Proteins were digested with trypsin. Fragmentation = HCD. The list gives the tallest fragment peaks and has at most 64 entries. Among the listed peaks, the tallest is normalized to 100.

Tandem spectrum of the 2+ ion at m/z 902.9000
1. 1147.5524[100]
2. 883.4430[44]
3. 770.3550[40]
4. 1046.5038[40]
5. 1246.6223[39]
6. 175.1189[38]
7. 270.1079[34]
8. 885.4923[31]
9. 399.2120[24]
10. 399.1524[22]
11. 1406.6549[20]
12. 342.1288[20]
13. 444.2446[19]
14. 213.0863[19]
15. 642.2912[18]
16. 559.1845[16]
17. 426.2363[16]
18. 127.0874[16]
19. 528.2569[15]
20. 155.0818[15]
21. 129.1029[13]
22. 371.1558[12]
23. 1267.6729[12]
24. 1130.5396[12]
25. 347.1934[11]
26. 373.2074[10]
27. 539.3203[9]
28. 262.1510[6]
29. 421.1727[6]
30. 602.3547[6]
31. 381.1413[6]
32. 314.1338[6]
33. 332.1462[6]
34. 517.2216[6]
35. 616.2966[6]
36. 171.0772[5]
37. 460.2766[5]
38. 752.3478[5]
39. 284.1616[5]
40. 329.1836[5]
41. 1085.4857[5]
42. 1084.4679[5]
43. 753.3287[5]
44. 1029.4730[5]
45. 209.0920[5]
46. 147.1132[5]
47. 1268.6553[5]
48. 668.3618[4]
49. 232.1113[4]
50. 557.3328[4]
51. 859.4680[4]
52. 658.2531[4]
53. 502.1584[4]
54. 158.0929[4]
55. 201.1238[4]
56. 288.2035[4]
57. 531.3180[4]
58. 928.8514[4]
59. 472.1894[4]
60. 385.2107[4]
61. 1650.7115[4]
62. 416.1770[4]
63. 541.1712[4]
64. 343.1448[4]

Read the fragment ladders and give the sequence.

Neutral mass 1803.785 Da (precursor m/z 902.9000, 2+).

With water plus a proton (19.018) as the starting point, the y ladder from the C-terminus reads:
y1 175.1189: +156.1011 = R
y2 262.1510: +87.0321 = S
y3 399.2120: +137.0610 = H
y4 528.2569: +129.0449 = E
y5 642.2912: +114.0343 = N
y6 770.3550: +128.0638 = Q
y7 883.4430: +113.0880 = L/I
y8 1046.5038: +163.0608 = Y
y9 1147.5524: +101.0486 = T
y10 1246.6223: +99.0699 = V
y11 1406.6549: +160.0326 = C(+57.02)
y13 1650.7115: +244.0566 = maybe D + E; order not shown
From the last y ion up to MH+: 154.08 = maybe G + P; order not shown

In the b series, reading runs from the N-terminus and begins at a proton (1.007):
b2 155.0818: +154.0745 = maybe G + P; order not shown
b3 270.1079: +115.0261 = D
b4 399.1524: +129.0445 = E
b5 559.1845: +160.0321 = C(+57.02)
b6 658.2531: +99.0686 = V

Partial sequence: (154.0745 Da)DEC(cam)VTYLQNEHSR. Read L as L or I.

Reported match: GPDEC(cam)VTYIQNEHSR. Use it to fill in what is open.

154.0745 Da is GP, whose residues add up to 154.074.
Total: 1803.785 Da calculated, 1803.785 Da from the precursor.

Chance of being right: 99%
Peak assignments:
175.1189 y1
262.1510 y2
399.2120 y3
528.2569 y4
642.2912 y5
770.3550 y6
883.4430 y7
1046.5038 y8
1147.5524 y9
1246.6223 y10
1406.6549 y11
1650.7115 y13
155.0818 b2
270.1079 b3
399.1524 b4
559.1845 b5
658.2531 b6
158.0929 y1-NH3
752.3478 y6-H2O
753.3287 y6-NH3
1029.4730 y8-NH3
1130.5396 y9-NH3
381.1413 b4-H2O
541.1712 b5-H2O
127.0874 a2
371.1558 a4
201.1238 internal VT
213.0863 internal PD
342.1288 internal PDE
502.1584 internal PDEC(cam)